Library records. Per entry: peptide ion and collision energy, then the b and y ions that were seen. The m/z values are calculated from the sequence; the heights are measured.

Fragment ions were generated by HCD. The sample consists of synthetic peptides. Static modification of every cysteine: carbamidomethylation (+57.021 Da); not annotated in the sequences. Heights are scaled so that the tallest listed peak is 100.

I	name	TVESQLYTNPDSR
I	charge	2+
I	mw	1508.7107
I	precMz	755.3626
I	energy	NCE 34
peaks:
175.119 : 13 y1, 201.123 : 56 b2, 262.151 : 82 y2, 330.166 : 15 b3, 377.178 : 5 y3, 417.198 : 4 b4, 474.231 : 45 y4, 545.257 : 3 b5, 588.274 : 24 y5, 658.341 : 4 b6
689.321 : 56 y6, 852.385 : 100 y7, 965.469 : 62 y8, 1093.527 : 17 y9, 1180.559 : 39 y10, 1309.602 : 30 y11

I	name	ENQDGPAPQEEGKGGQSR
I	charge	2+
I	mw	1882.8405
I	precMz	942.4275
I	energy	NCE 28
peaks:
175.119 : 3 y1, 244.093 : 3 b2, 262.151 : 3 y2, 372.151 : 1 b3, 447.231 : 3 y4, 487.178 : 7 b4, 504.252 : 15 y5, 544.200 : 3 b5, 586.786 : 9 y11++, 632.347 : 1 y6
670.831 : 9 y13++, 689.369 : 12 y7, 699.342 : 100 y14++, 712.290 : 10 b7, 756.856 : 7 y15++, 818.411 : 7 y8, 820.885 : 12 y16++, 877.906 : 10 y17++, 937.401 : 1 b9, 947.454 : 6 y9
1066.444 : 1 b10, 1075.513 : 1 y10, 1172.565 : 40 y11, 1195.486 : 3 b11, 1243.603 : 3 y12, 1340.655 : 6 y13, 1380.603 : 3 b13, 1397.677 : 10 y14, 1512.704 : 3 y15

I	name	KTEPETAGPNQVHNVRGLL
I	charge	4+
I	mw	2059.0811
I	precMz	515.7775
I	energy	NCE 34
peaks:
132.102 : 61 y1, 230.150 : 7 b2, 245.186 : 4 y2, 293.148 : 4 b5++, 343.671 : 6 b6++, 359.193 : 31 b3, 404.743 : 13 y7++, 407.701 : 2 b8++, 416.239 : 49 y11+++, 435.246 : 18 y12+++
454.277 : 5 y8++, 456.245 : 19 b4, 458.309 : 11 y4, 518.307 : 8 y9++, 557.377 : 13 y5, 575.328 : 32 y10++, 585.288 : 44 b5, 623.854 : 78 y11++, 652.365 : 100 y12++, 671.420 : 26 y6
686.336 : 33 b6, 687.884 : 42 y13++, 738.408 : 16 y14++, 808.479 : 51 y7, 907.547 : 15 y8, 1035.606 : 6 y9

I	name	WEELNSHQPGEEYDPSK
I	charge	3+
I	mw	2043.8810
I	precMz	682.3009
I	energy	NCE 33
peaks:
147.113 : 18 y1, 234.145 : 18 y2, 316.129 : 20 b2, 331.198 : 100 y3, 445.172 : 6 b3, 446.225 : 13 y4, 448.698 : 3 b7++, 511.227 : 10 y9++, 609.288 : 13 y5, 643.786 : 3 y11++
738.330 : 4 y6, 744.323 : 3 y13++, 800.866 : 8 y14++, 865.387 : 13 y15++, 867.373 : 3 y7, 896.390 : 6 b7, 924.395 : 12 y8, 929.908 : 12 y16++, 1021.447 : 80 y9, 1149.506 : 3 y10
1286.565 : 3 y11

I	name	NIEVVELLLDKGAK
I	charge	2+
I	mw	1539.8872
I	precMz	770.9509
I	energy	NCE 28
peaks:
147.113 : 10 y1, 218.150 : 2 y2, 228.134 : 84 b2, 275.171 : 16 y3, 357.177 : 90 b3, 403.266 : 35 y4, 456.245 : 55 b4, 518.293 : 22 y5, 543.332 : 6 y10++, 555.314 : 14 b5
592.866 : 10 y11++, 631.377 : 31 y6, 657.387 : 59 y12++, 684.356 : 14 b6, 713.929 : 16 y13++, 744.461 : 37 y7, 797.440 : 16 b7, 857.545 : 39 y8, 910.524 : 10 b8, 986.588 : 71 y9
1023.608 : 4 b9, 1085.656 : 100 y10, 1184.725 : 53 y11, 1313.767 : 76 y12, 1323.752 : 4 b12, 1394.789 : 4 b13

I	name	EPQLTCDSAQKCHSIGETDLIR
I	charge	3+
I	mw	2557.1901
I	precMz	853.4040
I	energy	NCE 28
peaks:
175.119 : 15 y1, 355.161 : 9 b3, 401.287 : 19 y3, 468.245 : 4 b4, 570.804 : 13 y10++, 617.362 : 6 y5, 650.819 : 9 y11++, 714.867 : 6 y12++, 803.426 : 32 y7, 857.931 : 38 y15++
915.444 : 23 y16++, 916.510 : 23 y8, 995.459 : 77 y17++, 1003.542 : 38 y9, 1045.983 : 100 y18++, 1102.525 : 45 y19++, 1140.601 : 15 y10, 1166.555 : 15 y20++, 1300.631 : 13 y11

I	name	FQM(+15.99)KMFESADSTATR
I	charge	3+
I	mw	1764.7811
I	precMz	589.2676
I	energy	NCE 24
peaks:
175.119 : 4 y1, 268.145 : 2 y5++, 276.134 : 31 b2, 276.167 : 4 y2, 347.204 : 18 y3, 404.693 : 11 y8++, 415.190 : 7 b6++, 423.170 : 4 b3, 448.251 : 22 y4, 479.712 : 16 b7++
523.228 : 16 b8++, 535.283 : 56 y5, 558.746 : 11 b9++, 616.260 : 24 b10++, 650.310 : 100 y6, 659.776 : 7 b11++, 672.317 : 11 y12++, 682.305 : 9 b5, 721.348 : 38 y7, 745.834 : 58 y13++
808.380 : 51 y8, 809.864 : 9 y14++, 829.374 : 11 b6, 937.422 : 13 y9, 958.416 : 13 b7, 1045.448 : 4 b8, 1084.491 : 4 y10

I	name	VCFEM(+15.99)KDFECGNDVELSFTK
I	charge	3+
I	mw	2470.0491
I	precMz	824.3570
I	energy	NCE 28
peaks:
147.113 : 11 y1, 248.160 : 28 y2, 260.106 : 100 b2, 395.229 : 21 y3, 407.175 : 10 b3, 463.691 : 4 b7++, 482.261 : 47 y4, 536.217 : 8 b4, 595.345 : 34 y5, 601.746 : 8 b9++
635.293 : 17 y11++, 681.762 : 3 b10++, 683.253 : 4 b5, 724.388 : 58 y6, 823.456 : 41 y7, 894.909 : 15 y15++, 926.375 : 13 b7, 938.483 : 32 y8, 938.863 : 3 b15++, 968.427 : 22 y16++
1032.948 : 17 y17++, 1052.526 : 18 y9, 1073.443 : 10 b8, 1106.482 : 77 y18++, 1109.547 : 52 y10, 1186.498 : 17 y19++, 1202.486 : 19 b9, 1269.578 : 29 y11, 1398.621 : 8 y12

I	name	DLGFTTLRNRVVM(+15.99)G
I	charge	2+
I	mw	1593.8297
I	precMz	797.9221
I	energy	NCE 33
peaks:
223.075 : 18 y2, 229.118 : 24 b2, 286.140 : 41 b3, 322.143 : 12 y3, 433.208 : 6 b4, 587.820 : 24 b10++, 637.354 : 12 b11++, 686.888 : 12 b12++, 740.409 : 100 y13++, 760.406 : 6 b13++
904.489 : 6 b8

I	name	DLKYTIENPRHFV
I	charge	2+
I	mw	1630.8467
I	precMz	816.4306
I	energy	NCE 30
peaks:
229.118 : 15 b2, 265.155 : 4 y2, 357.213 : 20 b3, 402.214 : 10 y3, 520.277 : 46 b4, 621.324 : 19 b5, 638.328 : 12 y10++, 655.367 : 57 y5, 684.357 : 14 b11++, 702.375 : 60 y11++
757.891 : 25 b12++, 758.917 : 32 y12++, 769.410 : 44 y6, 898.453 : 60 y7, 977.494 : 7 b8, 1011.537 : 49 y8, 1112.585 : 100 y9, 1230.648 : 6 b10, 1275.648 : 82 y10

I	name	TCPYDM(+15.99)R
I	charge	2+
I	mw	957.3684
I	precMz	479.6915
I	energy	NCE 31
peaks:
175.119 : 7 y1, 262.086 : 36 b2, 322.154 : 20 y2, 349.152 : 21 y5++, 429.168 : 8 y6++, 437.181 : 4 y3, 600.245 : 11 y4, 697.297 : 100 y5

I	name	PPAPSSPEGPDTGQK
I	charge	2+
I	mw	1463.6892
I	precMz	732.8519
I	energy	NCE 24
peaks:
147.113 : 15 y1, 195.113 : 6 b2, 266.150 : 45 b3, 275.171 : 5 y2, 332.193 : 15 y3, 433.241 : 100 y4, 537.267 : 20 b6, 600.281 : 32 y12++, 635.799 : 19 y13++, 645.320 : 5 y6
684.326 : 73 y14++, 702.342 : 21 y7, 763.362 : 34 b8, 928.437 : 20 y9, 1032.463 : 84 b11, 1133.511 : 5 b12, 1190.532 : 5 b13, 1199.554 : 44 y12, 1270.591 : 12 y13, 1318.591 : 14 b14

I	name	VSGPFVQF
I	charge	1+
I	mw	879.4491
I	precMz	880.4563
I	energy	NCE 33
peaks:
166.086 : 12 y1, 294.145 : 19 y2, 393.213 : 10 y3, 488.250 : 100 b5, 587.319 : 34 b6, 637.334 : 19 y5, 694.356 : 13 y6, 715.377 : 13 b7

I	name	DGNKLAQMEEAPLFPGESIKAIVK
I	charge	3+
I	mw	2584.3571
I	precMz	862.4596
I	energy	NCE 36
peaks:
147.113 : 24 y1, 173.056 : 3 b2, 246.181 : 18 y2, 287.099 : 6 b3, 300.161 : 3 b6++, 359.265 : 5 y3, 364.190 : 5 b7++, 415.194 : 13 b4, 429.711 : 4 b8++, 430.302 : 13 y4
472.792 : 7 y9++, 494.232 : 14 b9++, 521.319 : 95 y10++, 528.278 : 22 b5, 558.397 : 18 y5, 558.753 : 21 b10++, 594.272 : 11 b11++, 594.853 : 26 y11++, 599.315 : 26 b6, 642.798 : 6 b12++
671.481 : 6 y6, 699.921 : 10 y13++, 727.373 : 29 b7, 735.440 : 2 y14++, 758.513 : 13 y7, 858.414 : 16 b8, 887.556 : 5 y8, 944.578 : 21 y9, 987.456 : 9 b9, 1041.630 : 100 y10
1116.499 : 10 b10, 1187.536 : 24 b11, 1188.699 : 10 y11, 1301.783 : 3 y12, 1397.673 : 5 b13, 1398.836 : 7 y13